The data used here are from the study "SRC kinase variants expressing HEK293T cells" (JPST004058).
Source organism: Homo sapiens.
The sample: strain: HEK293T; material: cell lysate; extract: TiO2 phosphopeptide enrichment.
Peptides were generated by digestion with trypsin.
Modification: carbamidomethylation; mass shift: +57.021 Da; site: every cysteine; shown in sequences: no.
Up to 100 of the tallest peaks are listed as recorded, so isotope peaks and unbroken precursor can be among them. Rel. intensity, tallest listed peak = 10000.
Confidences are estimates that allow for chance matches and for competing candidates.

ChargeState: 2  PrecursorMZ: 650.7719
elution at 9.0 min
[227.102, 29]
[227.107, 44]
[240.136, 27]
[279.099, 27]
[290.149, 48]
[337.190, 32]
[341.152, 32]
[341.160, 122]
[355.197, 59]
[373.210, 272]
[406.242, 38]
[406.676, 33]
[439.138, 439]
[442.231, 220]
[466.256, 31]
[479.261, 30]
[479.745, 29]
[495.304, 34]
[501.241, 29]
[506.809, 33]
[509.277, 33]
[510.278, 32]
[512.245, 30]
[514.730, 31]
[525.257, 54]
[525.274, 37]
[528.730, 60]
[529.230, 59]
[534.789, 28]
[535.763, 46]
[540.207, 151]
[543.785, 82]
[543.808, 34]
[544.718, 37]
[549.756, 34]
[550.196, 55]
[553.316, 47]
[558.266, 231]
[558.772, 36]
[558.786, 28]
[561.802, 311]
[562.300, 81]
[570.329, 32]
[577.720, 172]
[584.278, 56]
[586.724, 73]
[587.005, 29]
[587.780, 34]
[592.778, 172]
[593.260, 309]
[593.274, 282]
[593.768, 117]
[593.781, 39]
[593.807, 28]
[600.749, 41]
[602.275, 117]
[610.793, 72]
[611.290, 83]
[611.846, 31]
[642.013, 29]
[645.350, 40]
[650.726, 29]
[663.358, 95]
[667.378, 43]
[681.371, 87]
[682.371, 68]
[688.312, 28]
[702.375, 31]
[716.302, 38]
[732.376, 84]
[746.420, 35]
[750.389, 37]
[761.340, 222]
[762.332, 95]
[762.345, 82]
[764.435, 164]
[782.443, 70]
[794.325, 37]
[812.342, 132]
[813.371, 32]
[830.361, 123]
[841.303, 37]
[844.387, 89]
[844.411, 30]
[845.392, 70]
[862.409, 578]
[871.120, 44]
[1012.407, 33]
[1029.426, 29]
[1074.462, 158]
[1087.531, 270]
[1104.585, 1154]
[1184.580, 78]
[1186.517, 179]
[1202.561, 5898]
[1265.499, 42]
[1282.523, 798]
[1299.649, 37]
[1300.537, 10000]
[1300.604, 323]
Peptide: DRS[Phospho]PPKS[Phospho]PEK [90%]
Calculated mass: 1299.5261 Da; Bonds covered: 5 of 9; Taxon: Homo sapiens; Precursor neutral mass: 1299.529 Da; Order not shown by the fragments: R2-S3, P4-K6, P8-E9
Fragment annotation:
341.160 b3-H3PO4+
355.197 y3-H2O+
373.210 y3+
439.138 b3+
442.231 y4-H3PO4+
528.730 b9-H3PO4++
529.230 b9-H3PO4++ iso1
540.207 y4+
570.329 y5-H3PO4+
577.720 b9++
593.260 y9++
663.358 b6-H3PO4+
667.378 y6-H3PO4+
761.340 b6+
762.345 b6+ iso1
764.435 y7-H3PO4+
830.361 b7-H3PO4+
844.411 y7-H2O+
862.409 y7+
1087.531 y9-H3PO4+
1300.537 p+